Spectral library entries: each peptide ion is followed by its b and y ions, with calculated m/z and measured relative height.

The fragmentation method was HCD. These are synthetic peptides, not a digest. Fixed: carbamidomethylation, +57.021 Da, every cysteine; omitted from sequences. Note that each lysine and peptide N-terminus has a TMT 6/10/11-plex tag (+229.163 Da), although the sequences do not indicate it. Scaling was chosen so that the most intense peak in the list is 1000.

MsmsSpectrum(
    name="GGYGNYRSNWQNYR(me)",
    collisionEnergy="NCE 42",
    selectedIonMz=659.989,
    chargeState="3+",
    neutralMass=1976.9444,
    peak_list={189.135: (1000, "y1"), 287.192: (100, "b1"), 344.213: (180, "b2"), 352.198: (170, "y2"), 466.241: (150, "y3"), 499.256: (120, "b7(2+)"), 507.276: (280, "b3"), 542.772: (70, "b8(2+)"), 564.298: (460, "b4"), 594.299: (260, "y4"), 599.794: (200, "b9(2+)"), 650.813: (60, "y9(2+)"), 678.341: (1000, "b5"), 692.833: (110, "b10(2+)"), 756.863: (150, "b11(2+)"), 780.379: (180, "y5"), 813.884: (190, "b12(2+)"), 841.404: (230, "b6"), 894.422: (170, "y6"), 895.416: (140, "b13(2+)"), 981.454: (350, "y7")}
)

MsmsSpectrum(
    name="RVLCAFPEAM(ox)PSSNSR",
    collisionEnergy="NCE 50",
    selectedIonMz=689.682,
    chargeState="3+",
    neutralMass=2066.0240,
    peak_list={175.119: (790, "y1"), 193.639: (500, "b1(2+)"), 243.174: (170, "b2(2+)"), 262.151: (260, "y2"), 299.716: (230, "b3(2+)"), 324.159: (30, "y6(2+)"), 376.194: (200, "y3"), 379.731: (890, "b4(2+)"), 386.271: (560, "b1"), 415.249: (440, "b5(2+)"), 463.226: (350, "y4"), 485.340: (140, "b2"), 488.784: (350, "b6(2+)"), 537.310: (110, "b7(2+)"), 550.258: (410, "y5"), 598.424: (310, "b3"), 601.831: (140, "b8(2+)"), 637.350: (20, "b9(2+)"), 647.311: (1000, "y6"), 758.454: (430, "b4"), 829.492: (420, "b5"), 976.560: (240, "b6"), 1073.613: (10, "b7"), 1202.655: (80, "b8"), 1273.693: (10, "b9")}
)

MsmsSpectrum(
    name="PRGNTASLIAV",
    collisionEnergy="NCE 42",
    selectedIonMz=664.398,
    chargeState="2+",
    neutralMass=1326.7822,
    peak_list={118.086: (80, "y1"), 189.123: (120, "y2"), 378.222: (70, "b5(2+)"), 413.740: (240, "b6(2+)"), 457.256: (1000, "b7(2+)"), 483.324: (20, "b2"), 513.798: (350, "b8(2+)"), 570.340: (60, "b9(2+)"), 605.859: (10, "b10(2+)"), 755.436: (20, "b5"), 826.473: (60, "b6"), 913.505: (350, "b7"), 1026.589: (210, "b8"), 1139.673: (10, "b9")}
)

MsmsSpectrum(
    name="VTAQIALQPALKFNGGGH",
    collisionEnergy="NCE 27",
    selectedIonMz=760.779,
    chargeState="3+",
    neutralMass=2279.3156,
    peak_list={156.077: (320, "y1"), 213.098: (80, "y2"), 270.120: (40, "y3"), 327.141: (120, "y4"), 329.239: (80, "b1"), 441.184: (80, "y5"), 473.259: (40, "y7(2+)"), 501.323: (40, "b3"), 529.801: (80, "y8(2+)"), 588.253: (160, "y6"), 613.846: (1000, "y10(2+)"), 629.382: (440, "b4"), 677.875: (80, "y11(2+)"), 734.417: (80, "y12(2+)"), 742.466: (280, "b5"), 769.936: (40, "y13(2+)"), 813.503: (600, "b6"), 847.042: (240, "b12(2+)"), 920.577: (80, "b13(2+)"), 926.587: (320, "b7"), 945.510: (120, "y7"), 977.598: (80, "b14(2+)"), 1034.620: (40, "b16(2+)"), 1054.646: (320, "b8"), 1058.594: (80, "y8"), 1063.130: (200, "b17(2+)"), 1129.632: (40, "y9"), 1226.684: (640, "y10")}
)

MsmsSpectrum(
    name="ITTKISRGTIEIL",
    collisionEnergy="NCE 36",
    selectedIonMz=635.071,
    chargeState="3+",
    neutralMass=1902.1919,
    peak_list={132.102: (250, "y1"), 343.254: (250, "b1"), 780.980: (250, "y12(2+)"), 830.014: (1000, "b11(2+)")}
)

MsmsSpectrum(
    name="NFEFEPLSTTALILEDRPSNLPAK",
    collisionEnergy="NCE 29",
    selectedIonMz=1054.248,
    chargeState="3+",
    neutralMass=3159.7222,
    peak_list={344.213: (333, "b1"), 544.366: (333, "y3"), 556.343: (1000, "y8(2+)"), 620.324: (333, "b3"), 896.435: (1000, "b5"), 955.577: (333, "y7"), 1133.154: (1000, "y19(2+)")}
)